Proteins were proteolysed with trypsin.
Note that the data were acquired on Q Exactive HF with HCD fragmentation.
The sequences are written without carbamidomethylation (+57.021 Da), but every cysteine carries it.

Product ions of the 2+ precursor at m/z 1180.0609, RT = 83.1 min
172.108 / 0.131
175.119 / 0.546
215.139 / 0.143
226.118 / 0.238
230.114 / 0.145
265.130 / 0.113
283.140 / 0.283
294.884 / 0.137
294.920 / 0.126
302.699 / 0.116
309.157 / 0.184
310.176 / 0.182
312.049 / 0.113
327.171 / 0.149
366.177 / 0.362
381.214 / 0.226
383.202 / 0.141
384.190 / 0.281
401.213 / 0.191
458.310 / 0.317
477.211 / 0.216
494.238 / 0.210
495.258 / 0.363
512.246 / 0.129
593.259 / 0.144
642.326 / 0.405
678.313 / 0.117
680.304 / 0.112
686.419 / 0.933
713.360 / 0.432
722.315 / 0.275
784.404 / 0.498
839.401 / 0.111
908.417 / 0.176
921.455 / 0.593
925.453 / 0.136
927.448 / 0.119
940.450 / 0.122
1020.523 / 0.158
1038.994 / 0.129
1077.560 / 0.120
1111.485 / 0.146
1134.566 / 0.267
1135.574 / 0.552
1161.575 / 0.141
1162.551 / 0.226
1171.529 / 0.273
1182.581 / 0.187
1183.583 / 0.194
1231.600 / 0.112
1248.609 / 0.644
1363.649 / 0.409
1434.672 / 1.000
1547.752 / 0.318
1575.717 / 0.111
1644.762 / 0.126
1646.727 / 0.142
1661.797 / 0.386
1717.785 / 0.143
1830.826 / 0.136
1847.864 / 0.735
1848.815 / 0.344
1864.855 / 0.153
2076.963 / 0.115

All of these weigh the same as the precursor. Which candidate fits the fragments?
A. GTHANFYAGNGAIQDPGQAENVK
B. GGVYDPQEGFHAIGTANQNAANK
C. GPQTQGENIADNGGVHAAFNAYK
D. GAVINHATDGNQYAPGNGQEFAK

C, i.e. GPQTQGENIADNGGVHAAFNAYK.

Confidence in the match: 99%
Fragment assignments: 310.18 = y2 | 381.21 = y3 | 495.26 = y4 | 642.33 = y5 | 713.36 = y6 | 784.40 = y7 | 921.46 = y8 | 1020.52 = y9 | 1077.56 = y10 | 1134.57 = y11 | 1248.61 = y12 | 1363.65 = y13 | 1434.67 = y14 | 1547.75 = y15 | 1661.80 = y16 | 1847.86 = y18 | 2076.96 = y20 | 1038.99 = y20(2+) | 283.14 = b3 | 384.19 = b4 | 512.25 = b5 | 925.45 = b9 | 1111.49 = b11 | 1575.72 = b16 | 1646.73 = b17 | 1717.79 = b18 | 1864.86 = b19 | 1231.60 = y12-NH3 | 1644.76 = y16-NH3 | 1830.83 = y18-NH3 | 265.13 = b3-H2O | 366.18 = b4-H2O | 494.24 = b5-H2O | 680.30 = b7-H2O | 908.42 = b9-NH3 | 1171.53 = prec-NH3(2+) | 226.12 = internal-PQ | 230.11 = internal-QT